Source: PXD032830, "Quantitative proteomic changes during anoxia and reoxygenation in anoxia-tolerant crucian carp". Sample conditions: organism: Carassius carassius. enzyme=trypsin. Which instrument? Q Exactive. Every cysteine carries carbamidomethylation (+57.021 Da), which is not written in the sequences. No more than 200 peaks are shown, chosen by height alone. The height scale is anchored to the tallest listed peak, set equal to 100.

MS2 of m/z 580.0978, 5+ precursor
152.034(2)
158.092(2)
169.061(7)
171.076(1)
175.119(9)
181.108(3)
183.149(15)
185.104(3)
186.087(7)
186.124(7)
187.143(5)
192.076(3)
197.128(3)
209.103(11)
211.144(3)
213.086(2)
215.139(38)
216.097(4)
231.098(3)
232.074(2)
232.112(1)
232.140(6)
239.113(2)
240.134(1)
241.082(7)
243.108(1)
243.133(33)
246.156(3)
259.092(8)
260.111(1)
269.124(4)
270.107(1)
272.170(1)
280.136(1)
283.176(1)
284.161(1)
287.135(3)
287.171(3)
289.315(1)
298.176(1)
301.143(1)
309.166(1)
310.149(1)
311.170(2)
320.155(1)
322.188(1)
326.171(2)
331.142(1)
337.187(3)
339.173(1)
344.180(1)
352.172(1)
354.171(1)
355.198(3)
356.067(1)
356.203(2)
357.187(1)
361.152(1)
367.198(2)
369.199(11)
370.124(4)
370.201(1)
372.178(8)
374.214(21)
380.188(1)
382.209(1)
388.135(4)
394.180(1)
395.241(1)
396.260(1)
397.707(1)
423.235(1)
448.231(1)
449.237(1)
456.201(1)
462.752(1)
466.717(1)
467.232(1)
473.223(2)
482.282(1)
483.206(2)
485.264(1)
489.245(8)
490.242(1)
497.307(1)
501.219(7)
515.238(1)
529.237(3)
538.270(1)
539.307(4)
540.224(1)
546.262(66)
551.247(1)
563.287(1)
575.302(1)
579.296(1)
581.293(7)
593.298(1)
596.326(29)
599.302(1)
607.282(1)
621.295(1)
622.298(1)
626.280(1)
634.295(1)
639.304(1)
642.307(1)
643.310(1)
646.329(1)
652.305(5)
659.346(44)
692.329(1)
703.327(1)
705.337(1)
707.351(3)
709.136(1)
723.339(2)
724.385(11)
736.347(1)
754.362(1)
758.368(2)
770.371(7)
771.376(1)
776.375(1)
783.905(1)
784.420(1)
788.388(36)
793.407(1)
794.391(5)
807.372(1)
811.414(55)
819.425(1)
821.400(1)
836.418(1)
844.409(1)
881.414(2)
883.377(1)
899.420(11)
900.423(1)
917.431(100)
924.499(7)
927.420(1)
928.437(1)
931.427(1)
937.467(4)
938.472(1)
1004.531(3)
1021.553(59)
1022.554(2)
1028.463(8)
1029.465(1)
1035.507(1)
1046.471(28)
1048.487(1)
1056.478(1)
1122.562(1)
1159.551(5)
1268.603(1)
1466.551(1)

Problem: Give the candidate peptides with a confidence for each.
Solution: ANTIAHTDINAHACVTGKPISQGGIHGR
Reliability: 99%

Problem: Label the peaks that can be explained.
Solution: 158.092 (a2), 169.061 (b2-NH3), 175.119 (y1), 185.104 (y3²⁺), 186.087 (b2), 232.140 (y2), 243.108 (int QGG), 269.124 (b3-H2O), 270.107 (b3-NH3), 283.176 (int GKP), 287.135 (b3), 287.171 (int TGK), 298.176 (int PIS), 310.149 (int AHT), 322.188 (int IAH), 331.142 (int ACV), 352.172 (y3-NH3), 361.152 (int CVT), 369.199 (y3), 370.201 (y3+i), 382.209 (b4-H2O), 394.180 (int NAHA), 396.260 (int GKPI), 423.235 (int TIAH), 462.752 (y9²⁺), 482.282 (y4), 539.307 (y5), 596.326 (y6), 692.329 (b7-NH3), 707.351 (y7-NH3), 724.385 (y7), 783.905 (y15²⁺), 793.407 (y8-H2O), 794.391 (y8-NH3), 811.414 (y8), 819.425 (y16²⁺), 924.499 (y9), 937.467 (b9), 938.472 (b9+i), 1004.531 (y10-NH3), 1021.553 (y10), 1022.554 (y10+i), 1122.562 (b11)

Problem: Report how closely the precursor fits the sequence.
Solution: That is an error of +0.1 ppm, since the calculated m/z is 580.0977.

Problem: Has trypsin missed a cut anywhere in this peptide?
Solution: Zero.